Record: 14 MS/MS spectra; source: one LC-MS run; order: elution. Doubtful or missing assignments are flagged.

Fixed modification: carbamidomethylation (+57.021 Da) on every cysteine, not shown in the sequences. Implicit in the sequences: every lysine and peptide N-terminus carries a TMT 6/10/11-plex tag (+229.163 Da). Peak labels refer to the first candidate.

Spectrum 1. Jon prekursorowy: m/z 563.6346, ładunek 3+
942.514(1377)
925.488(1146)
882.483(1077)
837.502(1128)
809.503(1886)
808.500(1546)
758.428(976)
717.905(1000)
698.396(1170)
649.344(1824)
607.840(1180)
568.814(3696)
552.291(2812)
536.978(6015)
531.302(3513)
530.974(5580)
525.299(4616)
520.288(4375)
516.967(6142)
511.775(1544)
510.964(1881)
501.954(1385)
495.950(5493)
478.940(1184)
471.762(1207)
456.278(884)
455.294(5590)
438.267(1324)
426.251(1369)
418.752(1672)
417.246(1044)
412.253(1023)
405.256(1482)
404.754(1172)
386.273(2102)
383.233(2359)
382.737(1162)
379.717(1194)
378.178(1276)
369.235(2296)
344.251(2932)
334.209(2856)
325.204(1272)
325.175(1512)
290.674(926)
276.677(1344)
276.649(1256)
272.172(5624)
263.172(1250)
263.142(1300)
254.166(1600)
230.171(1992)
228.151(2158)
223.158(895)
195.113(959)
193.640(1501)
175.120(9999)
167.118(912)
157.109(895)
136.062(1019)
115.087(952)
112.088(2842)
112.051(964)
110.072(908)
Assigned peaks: y1 +R at 175.120, y6 at 758.428, y6 2+ at 379.717, y8 +PS at 942.514, y8 2+ at 471.762, y9 2+ +P at 520.288, y10 2+ +P at 568.814, b1 +R at 386.273, b1 2+ at 193.640, y1-H2O at 157.109, y8-NH3 at 925.488, y9-NH3 2+ at 511.775, b2-H3PO4 at 455.294, b2-H3PO4 2+ at 228.151, b3-H3PO4 2+ at 276.677, b4-H3PO4 2+ at 325.204, b6-H3PO4 2+ at 417.246, parent-H3PO4 3+ at 530.974, immonium R-NH3 at 112.088, intact tag at 230.171
Peptide call: RS[Phospho]PPPSPTTQRR
Assignment confidence: 99%

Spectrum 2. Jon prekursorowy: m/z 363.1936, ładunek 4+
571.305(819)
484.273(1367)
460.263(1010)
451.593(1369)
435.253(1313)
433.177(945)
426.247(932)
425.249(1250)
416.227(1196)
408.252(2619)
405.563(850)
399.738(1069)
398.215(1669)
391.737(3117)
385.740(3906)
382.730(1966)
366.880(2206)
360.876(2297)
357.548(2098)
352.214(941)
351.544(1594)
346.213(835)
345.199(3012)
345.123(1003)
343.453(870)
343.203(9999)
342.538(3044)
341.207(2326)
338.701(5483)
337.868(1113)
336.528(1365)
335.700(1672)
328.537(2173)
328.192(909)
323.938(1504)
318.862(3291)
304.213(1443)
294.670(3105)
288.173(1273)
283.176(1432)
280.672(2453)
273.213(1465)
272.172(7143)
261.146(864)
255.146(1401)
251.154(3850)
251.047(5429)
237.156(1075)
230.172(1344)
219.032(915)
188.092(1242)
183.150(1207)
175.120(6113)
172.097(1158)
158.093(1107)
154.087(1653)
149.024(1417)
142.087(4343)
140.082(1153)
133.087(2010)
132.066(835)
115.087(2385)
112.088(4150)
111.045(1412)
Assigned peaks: y1 +R at 175.120, y2 +P at 272.172, b1 +D at 345.199, b2 2+ +R at 251.154, b3 2+ +S at 294.670, b5 2+ +PI at 399.738, b6 3+ +R at 318.862, b7 3+ +G at 337.868, y1-NH3 at 158.093, y2-NH3 at 255.146, y4-H3PO4 at 398.215, y7-H3PO4 2+ at 382.730, y8-H3PO4 2+ at 426.247, b2-NH3 at 484.273, b3-NH3 at 571.305, parent-H3PO4 4+ at 338.701, immonium R-NH3 at 112.088, intact tag at 230.172
Peptide call: DRSPIRGS[Phospho]PR
Assignment confidence: 95%

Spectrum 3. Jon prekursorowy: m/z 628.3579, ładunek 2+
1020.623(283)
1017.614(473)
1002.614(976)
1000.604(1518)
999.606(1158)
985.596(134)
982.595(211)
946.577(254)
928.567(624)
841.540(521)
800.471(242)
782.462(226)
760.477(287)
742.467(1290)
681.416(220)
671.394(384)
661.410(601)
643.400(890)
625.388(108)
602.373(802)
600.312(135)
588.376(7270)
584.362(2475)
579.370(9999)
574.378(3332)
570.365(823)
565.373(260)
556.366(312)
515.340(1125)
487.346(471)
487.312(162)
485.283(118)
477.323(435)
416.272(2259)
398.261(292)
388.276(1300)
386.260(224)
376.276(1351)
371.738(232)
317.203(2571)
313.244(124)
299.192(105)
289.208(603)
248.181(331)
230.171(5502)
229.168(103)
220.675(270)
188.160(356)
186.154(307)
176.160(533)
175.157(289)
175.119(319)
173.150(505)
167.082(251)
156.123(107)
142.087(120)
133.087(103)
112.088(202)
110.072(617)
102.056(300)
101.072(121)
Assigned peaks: y1 +K at 376.276, y2 +T at 477.323, y3 +P at 574.378, b1 +S at 317.203, b2 +V at 416.272, b3 +V at 515.340, y3-H2O at 556.366, y4-H3PO4 at 643.400, y5-H3PO4 at 742.467, y5-H3PO4 2+ at 371.738, y6-H3PO4 at 841.540, b2-H2O at 398.261, b4-H3PO4 at 584.362, b5-H3PO4 at 681.416, b6-H3PO4 at 782.462, a1 at 289.208, a2 at 388.276, a3 at 487.346, parent-H3PO4 2+ at 579.370, intact tag at 230.171
Peptide call: SVVS[Phospho]PTK
Assignment confidence: 99%

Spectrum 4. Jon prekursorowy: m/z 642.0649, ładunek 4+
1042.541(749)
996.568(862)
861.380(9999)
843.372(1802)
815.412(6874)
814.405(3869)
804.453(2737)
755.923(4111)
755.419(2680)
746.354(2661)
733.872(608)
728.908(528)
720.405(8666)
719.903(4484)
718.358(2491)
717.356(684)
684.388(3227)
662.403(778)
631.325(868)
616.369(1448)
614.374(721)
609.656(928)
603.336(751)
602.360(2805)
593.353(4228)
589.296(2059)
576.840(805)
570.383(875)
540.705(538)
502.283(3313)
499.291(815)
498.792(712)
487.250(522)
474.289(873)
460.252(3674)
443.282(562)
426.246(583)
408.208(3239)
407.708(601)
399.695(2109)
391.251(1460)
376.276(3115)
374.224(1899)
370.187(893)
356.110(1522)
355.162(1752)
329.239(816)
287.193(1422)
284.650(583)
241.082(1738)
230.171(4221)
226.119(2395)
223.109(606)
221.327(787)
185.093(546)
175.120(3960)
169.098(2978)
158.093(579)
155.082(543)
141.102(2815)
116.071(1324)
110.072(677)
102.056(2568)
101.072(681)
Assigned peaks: y1 +K at 376.276, b1 +G at 287.193, b2 +S at 374.224, b3 +Q at 502.283, b4 +E at 631.325, b5 +D at 746.354, b6 +D at 861.380, y8-H3PO4 at 996.568, y8-H3PO4 2+ at 498.792, y9-H3PO4 2+ at 576.840, y11-H3PO4 2+ at 684.388, y12-H3PO4 2+ at 719.903, y13-H3PO4 2+ at 755.419, b6-H2O at 843.372, a3 at 474.289, a5 at 718.358, int(DPAA) at 355.162, immonium Q at 101.072, immonium E at 102.056, intact tag at 230.171, y8-H3PO4 2+ iso1 at 499.291, y13-H3PO4 2+ iso1 at 755.923
Peptide call: GSQEDDPAASQRPPSNS[Phospho]GVK
Assignment confidence: 65%
Lower-ranked matches: GSQEDDPAASQRPPS[Phospho]NSGVK [30%]

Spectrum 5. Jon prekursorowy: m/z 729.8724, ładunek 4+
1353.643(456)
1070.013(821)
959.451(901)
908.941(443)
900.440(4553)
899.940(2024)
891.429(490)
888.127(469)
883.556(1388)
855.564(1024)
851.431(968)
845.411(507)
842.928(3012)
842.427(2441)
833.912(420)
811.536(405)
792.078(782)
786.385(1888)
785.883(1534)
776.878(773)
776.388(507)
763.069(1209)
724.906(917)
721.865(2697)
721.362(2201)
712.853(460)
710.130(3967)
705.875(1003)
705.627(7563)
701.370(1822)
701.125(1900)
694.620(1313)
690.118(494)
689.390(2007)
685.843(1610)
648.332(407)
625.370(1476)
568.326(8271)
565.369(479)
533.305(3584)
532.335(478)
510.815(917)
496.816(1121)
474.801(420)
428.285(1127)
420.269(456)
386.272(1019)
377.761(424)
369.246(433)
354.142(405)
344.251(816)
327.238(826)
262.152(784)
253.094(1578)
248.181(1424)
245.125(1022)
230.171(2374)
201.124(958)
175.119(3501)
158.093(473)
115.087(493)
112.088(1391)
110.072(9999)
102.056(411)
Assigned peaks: y1 +R at 175.119, y2 +S at 262.152, y5 +SLA at 533.305, y6 +D at 648.332, y7 +Q at 776.388, b1 +R at 386.272, b6 at 883.556, b7 2+ +H at 510.815, b8 2+ +D at 568.326, b10 2+ +LE at 689.390, b11 2+ +A at 724.906, y1-NH3 at 158.093, y2-NH3 at 245.125, y8-H3PO4 at 845.411, y9-H3PO4 at 959.451, y13-H3PO4 2+ at 685.843, y14-H3PO4 2+ at 721.362, y15-H3PO4 2+ at 785.883, y16-H3PO4 2+ at 842.427, y17-H3PO4 2+ at 899.940, b3-NH3 at 565.369, a6 at 855.564, int(VT) at 201.124, int(HD) at 253.094, int(THD) at 354.142, immonium E at 102.056, immonium H at 110.072, immonium R-NH3 at 112.088, intact tag at 230.171, y14-H3PO4 2+ iso1 at 721.865, y15-H3PO4 2+ iso1 at 786.385, y16-H3PO4 2+ iso1 at 842.928
Peptide call: RPVVTTHDLEAPSRANS[Phospho]QDSLASR
Assignment confidence: 95%

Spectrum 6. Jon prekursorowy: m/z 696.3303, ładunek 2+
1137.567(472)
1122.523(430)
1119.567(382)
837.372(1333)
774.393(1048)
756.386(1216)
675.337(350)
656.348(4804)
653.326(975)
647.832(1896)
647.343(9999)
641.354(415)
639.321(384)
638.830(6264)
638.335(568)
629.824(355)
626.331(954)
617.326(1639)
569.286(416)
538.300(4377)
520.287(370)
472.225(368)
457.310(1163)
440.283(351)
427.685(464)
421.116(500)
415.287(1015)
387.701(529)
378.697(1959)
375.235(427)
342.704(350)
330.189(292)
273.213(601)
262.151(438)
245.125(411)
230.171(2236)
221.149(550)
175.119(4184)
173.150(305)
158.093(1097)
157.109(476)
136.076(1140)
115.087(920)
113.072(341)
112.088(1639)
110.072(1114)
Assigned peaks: y1 +R at 175.119, y2 +S at 262.151, y3 +L at 375.235, y4 +Y at 538.300, y5 +D at 653.326, b2 +AR at 457.310, b5 2+ +S[Phospho]DD at 427.685, y1-H2O at 157.109, y1-NH3 at 158.093, y2-NH3 at 245.125, y4-H2O at 520.287, y7-H3PO4 at 837.372, b2-NH3 at 440.283, b4-H3PO4 at 641.354, b5-H3PO4 at 756.386, b5-H3PO4 2+ at 378.697, b8-H3PO4 at 1119.567, a1 at 273.213, parent-H3PO4 2+ at 647.343, immonium R-NH3 at 112.088, immonium Y at 136.076, intact tag at 230.171
Peptide call: ARS[Phospho]DDYLSR
Assignment confidence: 99%

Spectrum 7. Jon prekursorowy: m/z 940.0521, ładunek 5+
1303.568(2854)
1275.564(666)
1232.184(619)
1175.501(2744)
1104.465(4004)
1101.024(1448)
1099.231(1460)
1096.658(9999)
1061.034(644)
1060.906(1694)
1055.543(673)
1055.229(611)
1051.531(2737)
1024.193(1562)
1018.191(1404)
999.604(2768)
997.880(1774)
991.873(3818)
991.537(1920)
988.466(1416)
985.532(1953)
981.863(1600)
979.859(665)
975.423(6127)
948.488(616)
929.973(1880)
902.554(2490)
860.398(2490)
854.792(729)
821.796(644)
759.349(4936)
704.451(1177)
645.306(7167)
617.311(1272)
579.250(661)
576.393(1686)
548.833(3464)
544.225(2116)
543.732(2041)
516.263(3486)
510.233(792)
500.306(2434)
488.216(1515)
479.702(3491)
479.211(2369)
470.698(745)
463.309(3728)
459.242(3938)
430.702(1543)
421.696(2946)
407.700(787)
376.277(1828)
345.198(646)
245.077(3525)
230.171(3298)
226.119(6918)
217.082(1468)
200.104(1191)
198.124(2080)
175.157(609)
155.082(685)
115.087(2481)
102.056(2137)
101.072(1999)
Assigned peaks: y1 +K at 376.277, y2 +S at 463.309, y3 +L at 576.393, y4 +Q at 704.451, y6 +PT at 902.554, y7 +P at 999.604, y7 2+ at 500.306, y8 +P at 1096.658, y8 2+ at 548.833, b1 +D at 345.198, b3 +GG at 459.242, b4 +G at 516.263, b5 +E at 645.306, b6 +N at 759.349, b7 +T at 860.398, b8 +D at 975.423, b9 +E at 1104.465, b10 +A at 1175.501, b11 +Q at 1303.568, y19-H3PO4 2+ at 1232.184, a5 at 617.311, a11 at 1275.564, int(QP-CO) at 198.124, int(AQ) at 200.104, int(TD) at 217.082, int(QP) at 226.119, int(DE) at 245.077, immonium Q at 101.072, immonium E at 102.056, intact tag at 230.171
Peptide call: DGGGENTDEAQPQPQSQS[Phospho]PSSNKRPSNST[Phospho]PPPTQLSK
Assignment confidence: 20%
Lower-ranked matches: DGGGENTDEAQPQPQSQS[Phospho]PSSNKRPSNS[Phospho]TPPPTQLSK [15%]; DGGGENTDEAQPQPQSQS[Phospho]PSSNKRPS[Phospho]NSTPPPTQLSK [10%]; DGGGENTDEAQPQPQSQS[Phospho]PS[Phospho]SNKRPSNSTPPPTQLSK [10%]

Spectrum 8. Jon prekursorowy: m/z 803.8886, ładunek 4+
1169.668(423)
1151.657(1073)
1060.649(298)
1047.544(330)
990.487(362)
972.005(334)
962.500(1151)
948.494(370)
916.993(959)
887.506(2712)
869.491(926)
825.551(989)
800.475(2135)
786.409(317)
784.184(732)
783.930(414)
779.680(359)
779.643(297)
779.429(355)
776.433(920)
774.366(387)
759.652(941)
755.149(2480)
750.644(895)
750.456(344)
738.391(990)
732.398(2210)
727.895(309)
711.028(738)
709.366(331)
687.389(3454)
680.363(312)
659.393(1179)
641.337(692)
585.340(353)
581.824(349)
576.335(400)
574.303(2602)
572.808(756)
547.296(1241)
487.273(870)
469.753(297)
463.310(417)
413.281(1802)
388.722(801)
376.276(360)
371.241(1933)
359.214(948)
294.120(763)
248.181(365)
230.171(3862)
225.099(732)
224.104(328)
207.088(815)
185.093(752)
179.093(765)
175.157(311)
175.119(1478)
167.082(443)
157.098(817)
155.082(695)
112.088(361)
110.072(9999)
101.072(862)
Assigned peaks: y1 +R at 175.119, y3 +PV at 371.241, y5 +PK at 825.551, y5 2+ at 413.281, b1 +E at 359.214, b3 +GA at 487.273, b4 +S at 574.303, b5 +L at 687.389, b6 +L at 800.475, b7 +S at 887.506, y8-H3PO4 at 1151.657, y8-H3PO4 2+ at 576.335, y16-H3PO4 2+ at 962.500, b7-H2O at 869.491, b9-H3PO4 2+ at 547.296, a5 at 659.393, int(PG) at 155.082, int(SH-H2O) at 207.088, int(SH) at 225.099, immonium Q at 101.072, immonium H at 110.072, immonium R-NH3 at 112.088, intact tag at 230.171
Peptide call: EGASLLSHS[Phospho]PGTSSQSQPCS[Phospho]PKPVR
Assignment confidence: 25%
Lower-ranked matches: EGASLLSHS[Phospho]PGTSSQS[Phospho]QPCSPKPVR [20%]; EGASLLSHS[Phospho]PGTS[Phospho]SQSQPCSPKPVR [15%]; EGASLLSHS[Phospho]PGTSS[Phospho]QSQPCSPKPVR [15%]

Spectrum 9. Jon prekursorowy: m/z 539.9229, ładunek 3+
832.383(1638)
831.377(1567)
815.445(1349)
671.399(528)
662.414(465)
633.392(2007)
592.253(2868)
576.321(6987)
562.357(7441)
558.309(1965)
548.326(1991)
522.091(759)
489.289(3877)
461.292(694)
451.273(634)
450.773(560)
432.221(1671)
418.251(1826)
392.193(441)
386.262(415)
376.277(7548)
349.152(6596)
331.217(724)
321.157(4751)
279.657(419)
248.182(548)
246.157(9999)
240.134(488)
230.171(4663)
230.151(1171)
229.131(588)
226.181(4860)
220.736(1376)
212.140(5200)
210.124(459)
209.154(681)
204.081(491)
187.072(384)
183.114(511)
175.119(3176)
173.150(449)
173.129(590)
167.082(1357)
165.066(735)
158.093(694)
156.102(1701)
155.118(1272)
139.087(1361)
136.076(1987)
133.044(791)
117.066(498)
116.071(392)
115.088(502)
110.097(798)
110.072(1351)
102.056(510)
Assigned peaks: y1 +R at 175.119, y2 +A at 246.157, y4 +AD at 432.221, y5 +C at 592.253, b1 +T at 331.217, b2 +S at 418.251, b3 +A at 489.289, b4 +S at 576.321, y1-NH3 at 158.093, y2-NH3 at 229.131, y8-H3PO4 at 831.377, b4-H2O at 558.309, b5-H2O at 671.399, b7-H3PO4 at 815.445, a3 at 461.292, a4 at 548.326, immonium C(cam) at 133.044, intact tag at 230.171, y8-H3PO4 iso1 at 832.383
Peptide call: TSASIGS[Phospho]LCADAR
Assignment confidence: 98%

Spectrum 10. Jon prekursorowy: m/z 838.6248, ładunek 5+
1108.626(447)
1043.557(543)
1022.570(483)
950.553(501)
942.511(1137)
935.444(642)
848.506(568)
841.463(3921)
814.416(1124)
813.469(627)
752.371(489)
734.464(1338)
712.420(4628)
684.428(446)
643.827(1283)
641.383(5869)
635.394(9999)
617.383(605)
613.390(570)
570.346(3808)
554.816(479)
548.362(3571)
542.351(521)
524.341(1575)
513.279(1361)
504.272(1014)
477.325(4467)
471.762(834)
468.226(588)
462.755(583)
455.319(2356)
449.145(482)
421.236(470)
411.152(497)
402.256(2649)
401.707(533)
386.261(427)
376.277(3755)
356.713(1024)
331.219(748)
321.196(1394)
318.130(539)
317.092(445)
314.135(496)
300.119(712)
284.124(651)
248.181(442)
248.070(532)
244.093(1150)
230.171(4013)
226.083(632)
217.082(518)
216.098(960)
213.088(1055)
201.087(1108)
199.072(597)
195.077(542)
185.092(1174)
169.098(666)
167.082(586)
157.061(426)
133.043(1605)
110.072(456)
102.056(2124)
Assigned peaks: y1 +K at 376.277, y2 +T at 477.325, y3 +A at 548.362, y4 +S at 635.394, y5 +V at 734.464, y6 +N at 848.506, y8 +SS at 1022.570, b1 +T at 331.219, b2 +A at 402.256, b4 +PA at 570.346, b5 +A at 641.383, b6 +A at 712.420, b7 +E at 841.463, b8 +T at 942.511, b9 +T at 1043.557, y4-H2O at 617.383, a4 at 542.351, a5 at 613.390, a6 at 684.428, a7 at 813.469, int(AP) at 169.098, int(ES-H2O) at 199.072, int(AE) at 201.087, int(TN) at 216.098, int(ES) at 217.082, int(NE-H2O) at 226.083, int(NE) at 244.093, int(CS) at 248.070, int(SET-H2O) at 300.119, int(PTD) at 314.135, int(SET) at 318.130, int(CSSN) at 449.145, int(PK) at 455.319, int(PKS[Phospho]PTD) at 935.444, immonium E at 102.056, immonium C(cam) at 133.043, intact tag at 230.171
Peptide call: TAPAAAETTNESETVPKS[Phospho]PTDLTGVCSSNVSATK
Assignment confidence: 50%
Lower-ranked matches: TAPAAAETTNES[Phospho]ETVPKSPTDLTGVCSSNVSATK [10%]; TAPAAAETTNESET[Phospho]VPKSPTDLTGVCSSNVSATK [10%]; TAPAAAETTNESETVPKSPTDLT[Phospho]GVCSSNVSATK [5%]

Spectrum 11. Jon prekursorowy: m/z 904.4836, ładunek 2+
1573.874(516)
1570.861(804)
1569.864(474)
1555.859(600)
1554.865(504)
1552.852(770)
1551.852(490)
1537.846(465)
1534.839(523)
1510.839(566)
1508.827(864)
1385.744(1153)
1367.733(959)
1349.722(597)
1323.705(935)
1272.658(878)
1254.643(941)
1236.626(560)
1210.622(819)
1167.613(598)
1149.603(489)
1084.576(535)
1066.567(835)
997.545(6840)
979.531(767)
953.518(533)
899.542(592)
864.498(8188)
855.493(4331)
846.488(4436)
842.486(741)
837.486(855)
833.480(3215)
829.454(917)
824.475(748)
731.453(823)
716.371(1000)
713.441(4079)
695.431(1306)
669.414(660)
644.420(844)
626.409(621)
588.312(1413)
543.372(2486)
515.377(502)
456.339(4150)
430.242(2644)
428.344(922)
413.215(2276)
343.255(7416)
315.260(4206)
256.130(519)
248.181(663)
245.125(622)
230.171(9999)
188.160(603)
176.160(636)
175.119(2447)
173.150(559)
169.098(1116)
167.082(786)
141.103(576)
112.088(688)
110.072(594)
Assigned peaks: y1 +R at 175.119, y4 +PAS at 430.242, y6 +GT at 588.312, y7 +Q at 716.371, y8 +L at 829.454, y10 +PA at 997.545, b1 +L at 343.255, b2 +L at 456.339, b3 +S at 543.372, b4 +T at 644.420, y2-NH3 at 245.125, y4-NH3 at 413.215, y10-H2O at 979.531, y11-H3PO4 at 1066.567, y12-H3PO4 at 1167.613, y13-H3PO4 at 1254.643, y14-H3PO4 at 1367.733, b4-H2O at 626.409, b5-H3PO4 at 713.441, a1 at 315.260, a2 at 428.344, a3 at 515.377, parent-H3PO4 2+ at 855.493, int(PA-CO) at 141.103, int(PA) at 169.098, int(GTP) at 256.130, immonium R-NH3 at 112.088, intact tag at 230.171
Peptide call: LLSTS[Phospho]PALQGTPASR
Assignment confidence: 95%

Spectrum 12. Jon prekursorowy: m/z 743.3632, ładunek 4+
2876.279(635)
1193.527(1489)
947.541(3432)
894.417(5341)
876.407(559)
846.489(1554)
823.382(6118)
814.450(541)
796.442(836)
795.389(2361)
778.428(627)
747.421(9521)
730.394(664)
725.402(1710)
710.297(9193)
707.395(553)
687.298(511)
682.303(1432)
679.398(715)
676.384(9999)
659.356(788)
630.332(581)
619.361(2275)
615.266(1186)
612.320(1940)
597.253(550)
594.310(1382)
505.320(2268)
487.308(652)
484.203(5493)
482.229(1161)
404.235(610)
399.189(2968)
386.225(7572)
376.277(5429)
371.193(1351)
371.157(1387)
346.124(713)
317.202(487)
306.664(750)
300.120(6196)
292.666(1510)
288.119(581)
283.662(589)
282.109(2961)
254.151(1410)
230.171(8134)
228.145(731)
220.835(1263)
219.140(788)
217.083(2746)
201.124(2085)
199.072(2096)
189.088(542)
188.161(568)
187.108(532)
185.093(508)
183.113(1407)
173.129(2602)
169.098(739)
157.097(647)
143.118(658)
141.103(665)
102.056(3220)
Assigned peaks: y1 +K at 376.277, y2 +E at 505.320, y3 +N at 619.361, y4 +G at 676.384, y5 +A at 747.421, y6 +V at 846.489, y7 +T at 947.541, b1 +S at 317.202, b2 +S[Phospho] at 484.203, b4 +PE at 710.297, b5 +I at 823.382, b6 +A at 894.417, b9 +PSD at 1193.527, y2-H2O at 487.308, y4-NH3 at 659.356, y5-NH3 at 730.394, b2-H3PO4 at 386.225, b4-H3PO4 at 612.320, b5-H3PO4 at 725.402, b6-H3PO4 at 796.442, b6-H2O at 876.407, a4 at 682.303, a5 at 795.389, int(AP-CO) at 141.103, int(PS-CO) at 157.097, int(AP) at 169.098, int(VT-CO) at 173.129, int(VT-H2O) at 183.113, int(PS) at 185.093, int(TD-CO) at 189.088, int(TD-H2O) at 199.072, int(VT) at 201.124, int(TD) at 217.083, int(PSD-H2O) at 282.109, int(SEA) at 288.119, int(PSD) at 300.120, int(TDE) at 346.124, int(APSD) at 371.157, int(PSDV) at 399.189, int(PSDVTD) at 615.266, immonium E at 102.056, intact tag at 230.171
Peptide call: SS[Phospho]PEIAPSDVTDESEAVTVAGNEK
Assignment confidence: 98%

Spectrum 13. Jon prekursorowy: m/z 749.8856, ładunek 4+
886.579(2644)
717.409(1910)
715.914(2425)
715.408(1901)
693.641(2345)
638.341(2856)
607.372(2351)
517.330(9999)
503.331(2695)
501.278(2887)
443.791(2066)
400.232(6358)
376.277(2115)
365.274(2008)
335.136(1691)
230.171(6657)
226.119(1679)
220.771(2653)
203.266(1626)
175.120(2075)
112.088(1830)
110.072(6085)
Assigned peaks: y1 +R at 175.120, y3 +PQ at 400.232, y4 +T at 501.278, y5 +H at 638.341, b4 at 886.579, b4 2+ at 443.791, b5 2+ +F at 517.330, int(PQ) at 226.119, immonium H at 110.072, immonium R-NH3 at 112.088, intact tag at 230.171
Peptide call: KGLEFPM[Oxidation]TDLDM[Oxidation]LS[Phospho]PIHTPQR
Assignment confidence: 75%
Lower-ranked matches: KGLEFPM[Oxidation]T[Phospho]DLDM[Oxidation]LSPIHTPQR [15%]

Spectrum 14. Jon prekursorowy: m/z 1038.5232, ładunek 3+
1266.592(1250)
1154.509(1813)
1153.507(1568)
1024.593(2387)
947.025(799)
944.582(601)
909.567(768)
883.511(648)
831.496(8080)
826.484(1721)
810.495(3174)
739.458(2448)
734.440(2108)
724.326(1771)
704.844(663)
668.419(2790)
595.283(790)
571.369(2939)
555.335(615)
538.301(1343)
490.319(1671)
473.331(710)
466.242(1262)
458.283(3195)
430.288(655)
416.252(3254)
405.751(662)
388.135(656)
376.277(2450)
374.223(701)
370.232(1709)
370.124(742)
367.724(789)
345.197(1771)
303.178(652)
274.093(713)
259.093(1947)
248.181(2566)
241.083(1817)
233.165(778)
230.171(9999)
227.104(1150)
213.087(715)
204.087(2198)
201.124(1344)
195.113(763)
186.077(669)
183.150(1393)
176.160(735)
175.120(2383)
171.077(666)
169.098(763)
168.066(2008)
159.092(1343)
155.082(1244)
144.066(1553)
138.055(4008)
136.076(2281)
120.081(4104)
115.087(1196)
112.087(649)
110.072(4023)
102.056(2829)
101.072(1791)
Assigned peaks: y1 +R at 175.120, y2 +Q at 303.178, y3 +Y at 466.242, y4 +E at 595.283, y5 +E at 724.326, y9 at 1153.507, y10 +L at 1266.592, b1 +D at 345.197, b2 +L at 458.283, b3 +P at 555.335, b4 +L at 668.419, b5 +A at 739.458, b6 +A at 810.495, b7 +V at 909.567, b8 +D at 1024.593, a2 at 430.288, immonium Q at 101.072, immonium E at 102.056, immonium R-NH3 at 112.087, immonium Y at 136.076, intact tag at 230.171, y9 iso1 at 1154.509
Peptide call: DLPLAAVDLS[Phospho]TGGSQLLSNLDEEYQR
Assignment confidence: 50%
Lower-ranked matches: DLPLAAVDLSTGGS[Phospho]QLLSNLDEEYQR [25%]; DLPLAAVDLST[Phospho]GGSQLLSNLDEEYQR [25%]

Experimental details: The sample originates from Mus musculus. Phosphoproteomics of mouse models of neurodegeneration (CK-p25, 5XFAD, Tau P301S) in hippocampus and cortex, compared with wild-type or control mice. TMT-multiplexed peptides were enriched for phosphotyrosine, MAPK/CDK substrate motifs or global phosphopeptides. Conditions of this sample: method: TMT labelled, phosphopeptide enrichment, LC-MS/MS. Proteolysis was carried out with trypsin. Fragmentation = HCD.